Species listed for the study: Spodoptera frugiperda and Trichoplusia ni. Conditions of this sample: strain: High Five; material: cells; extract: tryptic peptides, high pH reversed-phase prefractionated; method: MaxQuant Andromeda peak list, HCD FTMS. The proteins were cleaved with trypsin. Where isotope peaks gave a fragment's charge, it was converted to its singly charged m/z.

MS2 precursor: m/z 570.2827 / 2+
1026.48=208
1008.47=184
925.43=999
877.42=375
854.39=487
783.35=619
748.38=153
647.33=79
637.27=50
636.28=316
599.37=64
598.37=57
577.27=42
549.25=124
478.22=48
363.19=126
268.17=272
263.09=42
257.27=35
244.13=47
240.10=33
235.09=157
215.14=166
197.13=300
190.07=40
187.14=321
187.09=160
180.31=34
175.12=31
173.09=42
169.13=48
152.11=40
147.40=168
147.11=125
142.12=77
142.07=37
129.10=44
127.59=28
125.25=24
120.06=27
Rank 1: LTAAFSADTDK
Confidence in the match: high
Lower-ranked matches: none in contention
PTMs: none
Formula: C49H78N12O19
Monoisotopic mass: 1138.5506 Da
Share of listed intensity explained: 71%
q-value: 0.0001
Protein: Pescadillo homolog (LOC113491694, A0A7E5V8J5)
Organism: Trichoplusia ni
Neutral mass: 1138.551 Da
Peaks accounted for: y1-18 = 129.10, y1 = 147.11, int. TA = 173.09, a2 = 187.14, b2-18 = 197.13, b2 = 215.14, y2-18 = 244.13, b3-18 = 268.17, y3 = 363.19, y4 = 478.22, y5 = 549.25, y6 = 636.28, y7 = 783.35, y8 = 854.39, y9 = 925.43, y10-18 = 1008.47, y10 = 1026.48